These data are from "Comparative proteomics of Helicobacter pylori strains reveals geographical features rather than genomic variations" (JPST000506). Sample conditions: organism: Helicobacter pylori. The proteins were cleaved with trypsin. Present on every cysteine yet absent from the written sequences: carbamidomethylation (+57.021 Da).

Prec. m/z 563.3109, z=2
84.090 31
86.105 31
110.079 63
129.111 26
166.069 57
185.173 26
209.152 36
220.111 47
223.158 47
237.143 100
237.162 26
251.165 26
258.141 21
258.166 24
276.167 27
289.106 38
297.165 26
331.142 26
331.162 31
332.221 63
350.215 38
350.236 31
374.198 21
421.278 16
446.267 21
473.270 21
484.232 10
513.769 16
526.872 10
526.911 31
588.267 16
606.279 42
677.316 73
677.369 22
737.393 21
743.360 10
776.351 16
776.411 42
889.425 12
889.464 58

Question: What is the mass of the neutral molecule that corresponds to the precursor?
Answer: In daltons, 1124.607, from (m/z − 1.00728) × 2.

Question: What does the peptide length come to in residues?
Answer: Residue count: 10.

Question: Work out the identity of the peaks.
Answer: 446.267 y4, 606.279 y5 +C, 677.316 y6 +A, 776.411 y7 +V, 889.464 y8 +L, 513.769 y9++ +H, 350.215 b3 +VHL, 258.141 y2-H2O, 588.267 y5-H2O, 331.142 VAC internal

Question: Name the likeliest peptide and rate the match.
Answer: VHLVACGIEK
Confidence: 99%
Other contenders: none found

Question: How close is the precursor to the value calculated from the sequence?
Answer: The computed m/z is 563.3079; the error is therefore +5.4 ppm.

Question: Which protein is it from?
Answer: Carbon-nitrogen hydrolase family protein (HGK51_01585, A0ABD7CB51, Helicobacter pylori), residues 97 to 106.

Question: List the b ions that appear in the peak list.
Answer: b3.

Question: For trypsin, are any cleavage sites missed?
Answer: Count: 0.